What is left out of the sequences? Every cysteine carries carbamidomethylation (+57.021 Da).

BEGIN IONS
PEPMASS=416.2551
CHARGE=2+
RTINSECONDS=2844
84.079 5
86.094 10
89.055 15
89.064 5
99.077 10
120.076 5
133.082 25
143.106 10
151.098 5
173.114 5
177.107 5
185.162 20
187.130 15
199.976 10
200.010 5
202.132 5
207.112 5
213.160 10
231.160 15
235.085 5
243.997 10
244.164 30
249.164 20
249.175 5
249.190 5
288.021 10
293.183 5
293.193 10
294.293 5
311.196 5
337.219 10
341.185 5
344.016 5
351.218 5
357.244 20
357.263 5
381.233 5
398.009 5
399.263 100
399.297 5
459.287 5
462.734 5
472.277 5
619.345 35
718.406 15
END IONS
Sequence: IVFDLPK
Chance of being right: 98%
Elemental formula: C41H66N8O10
Theoretical neutral mass: 830.4902 Da
Intensity explained: 28%
Bond coverage: 5 of 6
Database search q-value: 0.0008
Source protein: Trigger factor (tig, P56420)
Organism: Helicobacter pylori
Fragment matches:
- 244.164: y2
- 357.244: y3
- 472.277: y4
- 619.345: y5
- 718.406: y6
- 213.160: b2
- 185.162: a2
- 86.094: immonium L/I

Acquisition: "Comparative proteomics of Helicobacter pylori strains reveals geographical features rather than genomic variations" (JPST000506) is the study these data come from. Conditions of this sample: organism: Helicobacter pylori. Digestion: trypsin.